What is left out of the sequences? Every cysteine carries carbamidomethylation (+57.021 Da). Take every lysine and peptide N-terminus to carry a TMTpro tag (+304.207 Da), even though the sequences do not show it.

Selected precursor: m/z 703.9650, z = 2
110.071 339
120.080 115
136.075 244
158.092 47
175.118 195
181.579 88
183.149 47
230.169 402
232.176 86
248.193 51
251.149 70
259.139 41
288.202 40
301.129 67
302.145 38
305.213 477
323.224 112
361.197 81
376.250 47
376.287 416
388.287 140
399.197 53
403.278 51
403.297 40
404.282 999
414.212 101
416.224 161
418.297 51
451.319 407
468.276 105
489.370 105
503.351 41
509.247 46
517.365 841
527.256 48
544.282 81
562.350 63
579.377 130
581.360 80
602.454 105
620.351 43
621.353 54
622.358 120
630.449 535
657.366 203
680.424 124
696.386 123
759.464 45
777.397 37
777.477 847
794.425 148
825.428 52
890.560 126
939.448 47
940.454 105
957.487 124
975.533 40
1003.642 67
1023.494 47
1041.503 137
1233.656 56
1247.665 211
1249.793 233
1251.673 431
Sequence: VLLPTQK
ID confidence: near certain, 99%
Chemical formula: C53[13C]14H117N11[15N]4O16
Precursor mass error: +0.0 ppm
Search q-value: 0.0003
From protein: Protein LTV1 homolog (Ltv1, Q6NSQ7)
Observed mass: 1405.915 Da
Order not shown by the fragments: none
Peaks accounted for: y1 (451.32), y2 (579.38), y3 (680.42), y4 (777.48), y5 (890.56), y6 (1003.64), b1 (404.28), b2 (517.37), b3 (630.45), y2-NH3 (562.35), y4-H2O (759.46), a1 (376.29), a2 (489.37), a3 (602.45), cleaved tag (305.21)
Apparently also in the isolation window: YLDEDTIYHLQPSGR, charge 3, m/z 704.36; its peaks: y1 (175.12), y4 (416.22), y5 (544.28), b2 (581.36), y6 (657.37), b3 (696.39), y7 (794.43), b4 (825.43), b5 (940.45), y8 (957.49), b6 (1041.50)

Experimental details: Source organism: Mus musculus. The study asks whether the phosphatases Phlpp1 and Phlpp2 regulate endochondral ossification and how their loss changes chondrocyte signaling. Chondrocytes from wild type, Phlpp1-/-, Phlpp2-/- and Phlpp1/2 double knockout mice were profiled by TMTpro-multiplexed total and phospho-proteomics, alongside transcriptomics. Sample conditions: material: chondrocytes; extract: total protein (unenriched); fraction: 10. Protease used: trypsin. Analysis was carried out on Orbitrap Fusion Lumos.